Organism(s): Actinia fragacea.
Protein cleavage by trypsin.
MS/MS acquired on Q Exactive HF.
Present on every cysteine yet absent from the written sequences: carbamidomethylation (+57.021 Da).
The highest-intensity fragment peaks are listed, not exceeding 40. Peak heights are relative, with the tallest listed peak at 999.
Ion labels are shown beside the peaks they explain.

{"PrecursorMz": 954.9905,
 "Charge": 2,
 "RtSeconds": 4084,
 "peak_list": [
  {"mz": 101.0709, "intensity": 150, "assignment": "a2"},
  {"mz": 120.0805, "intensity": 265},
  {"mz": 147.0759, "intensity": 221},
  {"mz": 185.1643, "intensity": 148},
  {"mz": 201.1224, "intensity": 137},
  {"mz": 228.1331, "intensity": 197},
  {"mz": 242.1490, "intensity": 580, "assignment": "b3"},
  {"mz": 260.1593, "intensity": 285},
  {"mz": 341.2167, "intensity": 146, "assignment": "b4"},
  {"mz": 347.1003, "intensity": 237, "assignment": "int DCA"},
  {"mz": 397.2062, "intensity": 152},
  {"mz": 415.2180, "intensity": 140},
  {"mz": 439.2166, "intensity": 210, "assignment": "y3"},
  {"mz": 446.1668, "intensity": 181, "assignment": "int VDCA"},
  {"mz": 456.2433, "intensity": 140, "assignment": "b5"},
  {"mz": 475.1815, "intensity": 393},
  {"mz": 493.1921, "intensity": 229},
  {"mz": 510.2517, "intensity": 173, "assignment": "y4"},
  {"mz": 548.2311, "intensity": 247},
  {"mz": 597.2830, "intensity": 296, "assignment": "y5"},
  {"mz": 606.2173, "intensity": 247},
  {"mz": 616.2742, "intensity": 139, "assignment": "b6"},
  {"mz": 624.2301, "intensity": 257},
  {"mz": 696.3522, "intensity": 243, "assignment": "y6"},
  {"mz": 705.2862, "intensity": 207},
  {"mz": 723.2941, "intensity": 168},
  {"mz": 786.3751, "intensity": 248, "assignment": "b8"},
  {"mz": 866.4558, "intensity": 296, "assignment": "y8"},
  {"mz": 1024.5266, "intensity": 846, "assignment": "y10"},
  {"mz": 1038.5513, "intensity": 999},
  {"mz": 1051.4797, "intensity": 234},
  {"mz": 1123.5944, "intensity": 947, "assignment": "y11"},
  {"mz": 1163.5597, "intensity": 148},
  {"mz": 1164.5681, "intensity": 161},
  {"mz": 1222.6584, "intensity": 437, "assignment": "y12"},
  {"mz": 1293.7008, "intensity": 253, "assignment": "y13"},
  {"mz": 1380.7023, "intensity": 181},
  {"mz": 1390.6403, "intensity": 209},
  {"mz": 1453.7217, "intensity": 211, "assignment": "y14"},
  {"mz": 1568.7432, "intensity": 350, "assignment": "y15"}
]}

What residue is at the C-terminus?
Lysine [K].

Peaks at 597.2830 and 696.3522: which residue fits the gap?
The peaks are 99.0692 apart, matching valine (V) with residue mass 99.0684.

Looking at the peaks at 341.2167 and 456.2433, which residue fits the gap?
A residue mass of 115.0269, that of aspartate (D), matches the observed gap of 115.0266.

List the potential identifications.
AGIVDCAVVASGIVSAYEK (99%)

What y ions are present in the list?
y3, y4, y5, y6, y8, y10, y11, y12, y13, y14 and y15.

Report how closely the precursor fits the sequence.
The calculated m/z is 954.9904, so the error is +0.1 ppm.

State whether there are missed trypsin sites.
There are none.